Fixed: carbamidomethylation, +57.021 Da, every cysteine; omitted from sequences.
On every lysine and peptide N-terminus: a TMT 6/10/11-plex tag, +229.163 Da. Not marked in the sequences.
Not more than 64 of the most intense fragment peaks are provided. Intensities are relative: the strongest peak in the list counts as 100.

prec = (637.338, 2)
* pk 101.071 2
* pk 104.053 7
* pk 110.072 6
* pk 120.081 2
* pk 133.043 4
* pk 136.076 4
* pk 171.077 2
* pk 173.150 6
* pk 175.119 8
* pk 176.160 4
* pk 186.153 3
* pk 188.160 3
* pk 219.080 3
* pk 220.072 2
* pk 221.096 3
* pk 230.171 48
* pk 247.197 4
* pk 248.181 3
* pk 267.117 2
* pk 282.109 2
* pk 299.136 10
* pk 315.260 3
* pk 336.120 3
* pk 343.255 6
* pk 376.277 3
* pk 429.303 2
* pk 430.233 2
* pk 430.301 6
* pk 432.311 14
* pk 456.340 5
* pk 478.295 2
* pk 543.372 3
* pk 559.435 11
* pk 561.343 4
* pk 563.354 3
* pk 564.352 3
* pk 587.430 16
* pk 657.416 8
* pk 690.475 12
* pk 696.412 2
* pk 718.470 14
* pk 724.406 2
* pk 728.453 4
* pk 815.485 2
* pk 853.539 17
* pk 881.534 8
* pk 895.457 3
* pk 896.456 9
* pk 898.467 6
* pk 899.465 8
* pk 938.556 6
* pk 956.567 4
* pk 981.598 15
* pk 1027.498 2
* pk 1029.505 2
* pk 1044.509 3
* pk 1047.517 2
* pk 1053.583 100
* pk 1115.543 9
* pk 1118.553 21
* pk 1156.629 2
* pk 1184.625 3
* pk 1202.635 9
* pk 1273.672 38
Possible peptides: {"KMYGDMA": "98%"}
Modified residues: only the fixed ones
Molecular formula: C50[13C]8H94N10[15N]2O15S2
Calculated mass: 1272.6612 Da
Intensity explained: 56%
Bonds covered: 6 of 6
Order not shown by the fragments: none
Peak labels: immonium M 104.053, immonium Y 136.076, y2 221.096, whole tag 230.171, y3 336.120, a1 559.435, b1 587.430, a2 690.475, b2 718.470, a3 853.539, b3 881.534, b4 938.556, b5 1053.583, a6 1156.629, b6 1184.625, p 1273.672

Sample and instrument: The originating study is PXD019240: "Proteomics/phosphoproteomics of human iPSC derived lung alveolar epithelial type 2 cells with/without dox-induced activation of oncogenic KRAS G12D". The sample was taken from Homo sapiens. Recorded for this sample: strain: iPSC line with NKX2-1 GFP and SFTPC tdTomato reporters; material: iPSC-derived alveolar epithelial type 2 cells; genotype: doxycycline-inducible KRAS G12D in AAVS1; extract: whole proteome; tmt mix: doxycycline vs vehicle. The proteins were cleaved with trypsin. The mass spectrometer was Q Exactive HF-X. The software merged each recognised isotope cluster into one peak at charge 1.